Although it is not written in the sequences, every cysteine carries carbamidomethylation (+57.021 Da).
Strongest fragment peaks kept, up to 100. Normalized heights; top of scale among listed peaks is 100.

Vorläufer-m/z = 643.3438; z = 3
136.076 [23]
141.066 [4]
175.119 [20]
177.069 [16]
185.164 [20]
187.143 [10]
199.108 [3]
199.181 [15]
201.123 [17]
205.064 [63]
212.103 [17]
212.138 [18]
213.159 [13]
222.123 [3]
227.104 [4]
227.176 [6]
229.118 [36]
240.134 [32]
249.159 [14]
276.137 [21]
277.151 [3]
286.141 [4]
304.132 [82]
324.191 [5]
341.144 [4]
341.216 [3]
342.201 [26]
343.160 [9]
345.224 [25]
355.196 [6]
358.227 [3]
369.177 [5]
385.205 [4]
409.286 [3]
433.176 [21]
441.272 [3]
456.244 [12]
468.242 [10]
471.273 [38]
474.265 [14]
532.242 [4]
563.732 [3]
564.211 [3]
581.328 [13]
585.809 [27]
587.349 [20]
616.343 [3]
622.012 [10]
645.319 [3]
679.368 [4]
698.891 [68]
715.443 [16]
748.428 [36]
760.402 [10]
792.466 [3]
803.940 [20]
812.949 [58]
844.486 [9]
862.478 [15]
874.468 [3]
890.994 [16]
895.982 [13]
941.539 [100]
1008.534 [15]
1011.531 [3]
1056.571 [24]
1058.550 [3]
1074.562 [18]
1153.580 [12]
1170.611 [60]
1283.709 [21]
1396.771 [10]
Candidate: M[+15.9949]GVEVLINDPEKLEGIR (prob. 0.99)
PTMs: oxidation on M1
Monoisotopic mass: 1927.0085 Da
Precursor mass error: +0.6 ppm
Explained intensity: 84%
Bond coverage: 15 of 16
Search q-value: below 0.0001
Measured neutral mass: 1927.010 Da
Order not fixed by the main ion series: G15-I16
Peaks accounted for:
141.066  b2-CH4SO
175.119  y1
177.069  a2
185.164  internal VL-CO
199.108  internal PE-CO
199.181  internal LI-CO
201.123  internal VE-CO
205.064  b2
213.159  internal VL
227.104  internal PE
227.176  internal LI
229.118  internal VE
240.134  b3-CH4SO
276.137  a3
286.141  internal GVE
304.132  b3
324.191  internal EVL-H2O
341.216  internal LIN
342.201  internal EVL
343.160  internal IND
345.224  y3
355.196  internal PEK
358.227  y6(2+)
369.177  b4-CH4SO
385.205  internal GVEV
433.176  b4
441.272  internal VEVL
456.244  internal LIND
468.242  b5-CH4SO
471.273  y8(2+)
474.265  y4
532.242  b5
581.328  b6-CH4SO
585.809  y10(2+)
587.349  y5
622.012  p-CH4SO(3+)
645.319  b6
698.891  y12(2+)
715.443  y6
748.428  y13(2+)
803.940  y14-H2O(2+)
812.949  y14(2+)
844.486  y7
862.478  y15(2+)
890.994  y16(2+)
941.539  y8
1056.571  y9
1153.580  y10-NH3
1170.611  y10
1396.771  y12

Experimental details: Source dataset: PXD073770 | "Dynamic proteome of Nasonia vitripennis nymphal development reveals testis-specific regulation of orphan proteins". In terms of species, the sample is from Nasonia vitripennis. Peptides were produced with trypsin as the protease. Analysis was carried out on Q Exactive HF.